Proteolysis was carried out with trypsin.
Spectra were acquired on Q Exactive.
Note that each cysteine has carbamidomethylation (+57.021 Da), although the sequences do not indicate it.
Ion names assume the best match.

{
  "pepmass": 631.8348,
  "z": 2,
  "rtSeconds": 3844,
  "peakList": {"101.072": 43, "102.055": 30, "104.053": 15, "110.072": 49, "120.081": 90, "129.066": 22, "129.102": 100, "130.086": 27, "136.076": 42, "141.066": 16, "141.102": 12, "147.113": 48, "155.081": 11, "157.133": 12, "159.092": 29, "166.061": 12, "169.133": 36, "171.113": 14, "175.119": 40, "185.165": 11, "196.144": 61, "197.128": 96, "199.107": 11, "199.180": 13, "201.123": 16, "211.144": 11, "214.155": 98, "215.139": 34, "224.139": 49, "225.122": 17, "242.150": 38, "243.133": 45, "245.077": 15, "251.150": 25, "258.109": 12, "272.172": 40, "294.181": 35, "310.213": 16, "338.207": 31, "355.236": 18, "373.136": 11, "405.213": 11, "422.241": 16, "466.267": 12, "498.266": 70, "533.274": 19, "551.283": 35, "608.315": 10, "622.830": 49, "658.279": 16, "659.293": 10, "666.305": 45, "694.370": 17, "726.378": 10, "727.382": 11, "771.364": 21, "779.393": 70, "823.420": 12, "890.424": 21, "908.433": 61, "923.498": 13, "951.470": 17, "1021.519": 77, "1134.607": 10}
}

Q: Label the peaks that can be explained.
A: 129.102: y1-H2O+ | 214.155: a2+ | 120.081: F immonium | 1021.519: y8+ | 779.393: y6+ | 908.433: y7+ | 224.139: b2-H2O+ | 622.830: precursor-H2O++ | 147.113: y1+ | 243.133: LE internal | 666.305: y5+ | 101.072: a1+ | 242.150: b2+ | 551.283: y4+ | 294.181: y2+ | 215.139: LE-CO internal | 338.207: b3-NH3+ | 102.055: E immonium | 130.086: y1-NH3+ | 890.424: y7-H2O+ | 533.274: y4-H2O+ | 355.236: b3+ | 951.470: b8-H2O+ | 225.122: b2-NH3+ | 694.370: b6-H2O+ | 422.241: y3+ | 245.077: DE internal | 466.267: b4-H2O+ | 258.109: EQ internal | 823.420: b7-H2O+ | 405.213: y3-NH3+ | 373.136: DEQ internal | 1134.607: y9+

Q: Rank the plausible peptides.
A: QLLELDEQFK, high
Looks chimeric with: IHYEDIPTPVLDPEPR, charge 3, m/z 630.99; its peaks: 175.119: y1+ | 251.150: b2+ | 272.172: y2+ | 498.266: y4+ | 658.279: b5+ | 726.378: y6+ | 771.364: b6+